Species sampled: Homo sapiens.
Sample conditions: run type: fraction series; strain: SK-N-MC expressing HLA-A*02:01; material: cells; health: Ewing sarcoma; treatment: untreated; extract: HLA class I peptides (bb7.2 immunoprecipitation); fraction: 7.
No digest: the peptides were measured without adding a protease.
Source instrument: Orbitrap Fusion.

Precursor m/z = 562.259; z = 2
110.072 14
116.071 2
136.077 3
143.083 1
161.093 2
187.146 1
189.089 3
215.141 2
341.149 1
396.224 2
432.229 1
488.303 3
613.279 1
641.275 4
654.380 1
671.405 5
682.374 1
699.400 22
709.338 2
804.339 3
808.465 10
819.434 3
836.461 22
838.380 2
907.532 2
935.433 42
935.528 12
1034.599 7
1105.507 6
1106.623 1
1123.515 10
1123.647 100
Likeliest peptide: STPENYHYL
Confidence: confident
Other possibilities: none found
Theoretical neutral mass: 1122.4982 Da; Share of listed intensity explained: 29%; Bond coverage: 4 of 8; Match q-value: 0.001; Taxon: Homo sapiens; Observed mass: 1122.503 Da
Annotated peaks: 432.229 (y3) | 709.338 (y5) | 838.380 (y6) | 935.433 (y7) | 189.089 (b2) | 161.093 (a2) | 1123.515 (precursor) | 341.149 (internal PEN) | 641.275 (internal PENYH) | 804.339 (internal PENYHY) | 110.072 (immonium H) | 136.077 (immonium Y)
Probably co-isolated: RIFAPNHVVA (2+), giving 488.303 (b4) | 699.400 (b6) | 836.461 (b7) | 935.528 (b8) | 1034.599 (b9)